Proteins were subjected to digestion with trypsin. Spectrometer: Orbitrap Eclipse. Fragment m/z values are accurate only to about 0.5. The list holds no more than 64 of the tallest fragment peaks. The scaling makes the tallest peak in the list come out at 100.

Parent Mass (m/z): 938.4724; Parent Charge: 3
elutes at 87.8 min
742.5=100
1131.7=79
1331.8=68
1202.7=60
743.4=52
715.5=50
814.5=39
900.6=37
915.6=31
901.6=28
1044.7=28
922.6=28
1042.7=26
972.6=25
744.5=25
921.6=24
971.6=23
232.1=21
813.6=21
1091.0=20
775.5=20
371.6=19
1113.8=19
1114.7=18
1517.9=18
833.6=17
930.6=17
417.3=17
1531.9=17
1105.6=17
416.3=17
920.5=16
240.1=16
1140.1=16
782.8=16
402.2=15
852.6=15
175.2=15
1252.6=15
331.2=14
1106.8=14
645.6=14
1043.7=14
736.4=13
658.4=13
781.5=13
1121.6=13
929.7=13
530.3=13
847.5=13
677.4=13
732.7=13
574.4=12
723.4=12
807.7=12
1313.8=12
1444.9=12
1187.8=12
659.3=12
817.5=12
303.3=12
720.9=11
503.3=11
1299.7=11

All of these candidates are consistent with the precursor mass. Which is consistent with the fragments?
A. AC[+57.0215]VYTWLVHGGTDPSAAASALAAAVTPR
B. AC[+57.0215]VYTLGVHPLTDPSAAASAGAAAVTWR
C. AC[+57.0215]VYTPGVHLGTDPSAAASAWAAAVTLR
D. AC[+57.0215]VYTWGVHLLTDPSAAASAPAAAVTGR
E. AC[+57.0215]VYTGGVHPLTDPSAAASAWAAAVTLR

Choose D, AC[+57.0215]VYTWGVHLLTDPSAAASAPAAAVTGR. Matching b and y ions: 9 for A, 8 for B, 5 for C, 17 for D and 6 for E.

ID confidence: 0.99
Fragment matches: 742.5 (y8) | 743.4 (y8 13C) | 900.6 (y10) | 1042.7 (y12) | 971.6 (y11) | 232.1 (b2) | 813.6 (y9) | 1113.8 (y13) | 175.2 (y1) | 331.2 (b3) | 645.6 (y7) | 1043.7 (y12 13C) | 781.5 (b6) | 574.4 (y6) | 807.7 (b14 2+) | 303.3 (a3) | 503.3 (y5)